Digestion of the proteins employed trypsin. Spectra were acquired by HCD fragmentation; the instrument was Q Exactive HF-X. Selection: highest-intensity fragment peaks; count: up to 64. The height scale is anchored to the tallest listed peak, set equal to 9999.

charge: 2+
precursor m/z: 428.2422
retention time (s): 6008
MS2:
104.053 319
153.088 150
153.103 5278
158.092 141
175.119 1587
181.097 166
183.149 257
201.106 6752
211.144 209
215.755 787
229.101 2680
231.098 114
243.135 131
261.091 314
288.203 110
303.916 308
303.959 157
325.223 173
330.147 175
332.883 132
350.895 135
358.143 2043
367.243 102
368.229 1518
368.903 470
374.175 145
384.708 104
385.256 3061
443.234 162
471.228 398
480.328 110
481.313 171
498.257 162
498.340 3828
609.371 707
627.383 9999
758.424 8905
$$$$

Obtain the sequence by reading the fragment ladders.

Precursor (2+) at m/z 428.2422: neutral mass 854.470 Da.

We read the y series from the C-terminus, starting from water plus a proton (19.018):
y1 175.119: +156.101 = R
y2 288.203: +113.084 = L/I
y3 385.256: +97.053 = P
y4 498.340: +113.084 = L/I
Gap between the last y ion and the whole peptide (MH+): 357.14 = residues left unassigned

Reading the b ions from the N-terminus, with a proton (1.007) as the start:
b2 261.091: +260.084 = a gap, perhaps E + M
b3 358.143: +97.052 = P
b4 471.228: +113.085 = L/I
How far from the last b ion to MH+ minus water? 366.24 = residues left unassigned

Sequence with mass gaps: [gap 260.084]PLPLR. Read L as L or I.

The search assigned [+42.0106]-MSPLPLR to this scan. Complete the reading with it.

[+42.0106]-MS accounts for the 260.084 gap (calc. 260.083).
The whole peptide comes to 854.468 Da, against 854.470 measured.

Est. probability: 99%
Interpreted peaks: 175.119 = y1; 288.203 = y2; 385.256 = y3; 498.340 = y4; 261.091 = b2; 358.143 = b3; 471.228 = b4; 158.092 = y1-NH3; 367.243 = y3-H2O; 368.229 = y3-NH3; 480.328 = y4-H2O; 481.313 = y4-NH3; 330.147 = a3; 443.234 = a4; 104.053 = immonium M